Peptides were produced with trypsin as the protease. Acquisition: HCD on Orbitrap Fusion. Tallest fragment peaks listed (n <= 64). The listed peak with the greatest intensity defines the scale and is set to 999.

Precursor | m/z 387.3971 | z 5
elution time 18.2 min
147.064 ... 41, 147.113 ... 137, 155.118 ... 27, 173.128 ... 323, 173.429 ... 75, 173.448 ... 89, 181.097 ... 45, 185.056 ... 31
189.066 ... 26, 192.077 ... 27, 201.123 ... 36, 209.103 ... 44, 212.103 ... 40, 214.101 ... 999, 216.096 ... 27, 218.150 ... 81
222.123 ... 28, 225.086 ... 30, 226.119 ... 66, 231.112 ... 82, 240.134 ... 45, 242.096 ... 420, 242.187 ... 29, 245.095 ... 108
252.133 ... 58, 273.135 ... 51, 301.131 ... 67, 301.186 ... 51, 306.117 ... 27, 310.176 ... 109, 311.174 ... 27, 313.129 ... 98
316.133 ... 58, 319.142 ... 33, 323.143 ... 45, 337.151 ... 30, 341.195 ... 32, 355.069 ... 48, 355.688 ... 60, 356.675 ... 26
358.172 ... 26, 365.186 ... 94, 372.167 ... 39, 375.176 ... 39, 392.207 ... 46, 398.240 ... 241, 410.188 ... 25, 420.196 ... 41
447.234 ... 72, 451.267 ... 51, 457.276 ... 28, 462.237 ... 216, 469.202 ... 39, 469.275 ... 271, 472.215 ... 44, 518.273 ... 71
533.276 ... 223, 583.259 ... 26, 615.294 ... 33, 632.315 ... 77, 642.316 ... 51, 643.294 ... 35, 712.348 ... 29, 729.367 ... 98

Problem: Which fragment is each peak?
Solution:
m/z 147.113: y1
m/z 173.128: a2
m/z 173.429: y4^3
m/z 201.123: b2
m/z 310.176: y2
m/z 323.143: internal-NAH
m/z 356.675: y6-NH3^2
m/z 358.172: internal-NKD
m/z 365.186: y6^2
m/z 372.167: internal-AHY
m/z 420.196: internal-PNAH
m/z 447.234: y3
m/z 457.276: b4
m/z 472.215: internal-NKDN
m/z 518.273: y4
m/z 583.259: internal-PNAHY
m/z 615.294: y5-NH3
m/z 632.315: y5
m/z 642.316: b11-H2O^2
m/z 729.367: y6

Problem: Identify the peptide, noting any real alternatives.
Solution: SLKQFENKDNPNAHYK
Confidence in the match: very strong

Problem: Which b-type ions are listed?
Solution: b2 and b4.

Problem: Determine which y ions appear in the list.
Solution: y1, y2, y3, y4, y5 and y6.

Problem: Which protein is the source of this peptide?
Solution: Cysteine synthase (cysK, Q186F0), residues 141 to 156.